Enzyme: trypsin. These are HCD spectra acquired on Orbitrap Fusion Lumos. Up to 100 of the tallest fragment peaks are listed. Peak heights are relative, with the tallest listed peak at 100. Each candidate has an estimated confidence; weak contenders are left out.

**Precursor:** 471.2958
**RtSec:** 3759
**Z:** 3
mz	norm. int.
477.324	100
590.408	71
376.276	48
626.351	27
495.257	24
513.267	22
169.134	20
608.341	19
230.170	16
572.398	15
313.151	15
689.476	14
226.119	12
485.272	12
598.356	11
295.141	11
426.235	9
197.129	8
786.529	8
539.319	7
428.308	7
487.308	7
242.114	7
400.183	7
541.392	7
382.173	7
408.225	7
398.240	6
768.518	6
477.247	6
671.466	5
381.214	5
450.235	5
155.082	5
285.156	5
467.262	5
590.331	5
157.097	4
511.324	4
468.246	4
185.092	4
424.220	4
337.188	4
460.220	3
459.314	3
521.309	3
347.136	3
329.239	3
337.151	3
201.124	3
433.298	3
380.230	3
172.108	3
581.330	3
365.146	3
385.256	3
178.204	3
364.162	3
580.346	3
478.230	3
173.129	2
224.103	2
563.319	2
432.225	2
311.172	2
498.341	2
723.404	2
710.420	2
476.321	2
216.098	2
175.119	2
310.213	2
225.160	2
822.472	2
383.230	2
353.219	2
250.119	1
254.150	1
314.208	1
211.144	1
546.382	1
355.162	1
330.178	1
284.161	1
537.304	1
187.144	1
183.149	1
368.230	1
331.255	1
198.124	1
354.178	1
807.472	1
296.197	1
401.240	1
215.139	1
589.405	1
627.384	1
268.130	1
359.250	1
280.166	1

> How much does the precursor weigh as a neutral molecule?
Result 1410.866 Da; calc: (m/z − 1.00728) × 3.

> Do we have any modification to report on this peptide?
Yes, report a TMT 6/10/11-plex tag on K12.

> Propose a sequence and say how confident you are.
SPGASLLPVLTK[+229.1629] (99%)

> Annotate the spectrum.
{"internal PG": 155.082, "a2": 157.097, "internal PV-CO": 169.134, "internal SL-CO": 173.129, "internal LP-CO": 183.149, "b2": 185.092, "internal LT-CO": 187.144, "internal PV": 197.129, "internal SL": 201.124, "internal LP": 211.144, "internal LT": 215.139, "internal GAS": 216.098, "b3-H2O": 224.103, "internal PGA": 226.119, "intact tag": 230.170, "b3": 242.114, "a4": 285.156, "b4-H2O": 295.141, "internal SLL-H2O": 296.197, "internal LPV": 310.213, "b4": 313.151, "internal SLL": 314.208, "y1-NH3": 359.250, "y1": 376.276, "b5-H2O": 382.173, "y5-NH3 2+": 385.256, "b5": 400.183, "internal PGASL": 426.235, "y2-H2O": 459.314, "y2": 477.324, "a6": 485.272, "b6-H2O": 495.257, "y7-NH3 2+": 498.341, "b6": 513.267, "internal PGASLL": 539.319, "y3-H2O": 572.398, "y3": 590.408, "a7": 598.356, "b7-H2O": 608.341, "b7": 626.351, "y4-H2O": 671.466, "y4": 689.476, "b8": 723.404, "y5-H2O": 768.518, "y5": 786.529, "b9": 822.472}

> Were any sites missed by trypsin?
Zero missed sites.